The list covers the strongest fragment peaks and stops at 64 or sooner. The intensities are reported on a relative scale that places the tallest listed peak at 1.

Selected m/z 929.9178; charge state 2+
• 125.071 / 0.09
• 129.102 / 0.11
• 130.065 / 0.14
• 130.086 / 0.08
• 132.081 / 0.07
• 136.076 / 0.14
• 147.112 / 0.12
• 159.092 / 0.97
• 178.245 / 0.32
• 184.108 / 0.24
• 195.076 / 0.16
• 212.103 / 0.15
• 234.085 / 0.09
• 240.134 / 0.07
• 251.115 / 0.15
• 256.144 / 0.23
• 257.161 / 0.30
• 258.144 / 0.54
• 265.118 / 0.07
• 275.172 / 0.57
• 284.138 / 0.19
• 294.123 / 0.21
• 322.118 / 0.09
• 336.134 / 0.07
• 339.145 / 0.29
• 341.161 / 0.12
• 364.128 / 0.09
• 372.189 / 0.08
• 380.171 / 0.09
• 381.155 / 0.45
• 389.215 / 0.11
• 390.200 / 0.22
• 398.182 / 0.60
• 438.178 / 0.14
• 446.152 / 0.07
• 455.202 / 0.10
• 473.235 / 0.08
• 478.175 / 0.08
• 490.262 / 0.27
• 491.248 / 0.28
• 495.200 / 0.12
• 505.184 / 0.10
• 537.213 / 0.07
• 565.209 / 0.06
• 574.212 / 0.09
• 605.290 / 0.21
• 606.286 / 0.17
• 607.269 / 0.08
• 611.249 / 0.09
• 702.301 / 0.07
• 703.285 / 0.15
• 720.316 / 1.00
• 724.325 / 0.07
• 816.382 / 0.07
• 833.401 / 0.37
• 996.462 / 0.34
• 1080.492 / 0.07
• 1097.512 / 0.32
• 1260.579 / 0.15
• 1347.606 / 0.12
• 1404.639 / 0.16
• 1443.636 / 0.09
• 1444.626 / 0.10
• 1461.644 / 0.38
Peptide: NPWGGSYTYIN[Deamidated]DTNQK, probability 70%; NPWGGSYTYINDTN[Deamidated]QK, probability 30%
The doubt is over which residue is modified.
From protein: N-terminal methylation protein (Moth_1551, Q2RI79)
Protein's organism: Moorella thermoacetica
Measured neutral mass: 1857.821 Da
Fragment matches under the best match:
129.102: y1-H2O
130.086: y1-NH3
136.076: Imm-Y
147.112: y1
159.092: Imm-W
184.108: a2
195.076: b2-NH3
212.103: b2
256.144: internal-PW-CO
257.161: y2-H2O
258.144: y2-NH3
265.118: internal-YT
275.172: y2
284.138: internal-PW
341.161: internal-PWG
372.189: y3-NH3
380.171: b3-H2O
381.155: b3-NH3
389.215: y3
398.182: b3
438.178: b4-NH3
446.152: internal-N[Deamidated]DTN
455.202: b4
473.235: y4-NH3
490.262: y4
495.200: b5-NH3
605.290: y5
702.301: y6-H2O
703.285: y6-NH3
720.316: y6
816.382: y7-NH3
833.401: y7
996.462: y8
1080.492: y9-NH3
1097.512: y9
1260.579: y10
1347.606: y11
1404.639: y12
1443.636: y13-H2O
1444.626: y13-NH3
1461.644: y13

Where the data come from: The sample analysed here came from Moorella thermoacetica ATCC 39073. Recorded for this sample: strain: ATCC 39073. The sample was digested using trypsin. Spectra were recorded on Orbitrap Fusion Lumos using HCD fragmentation.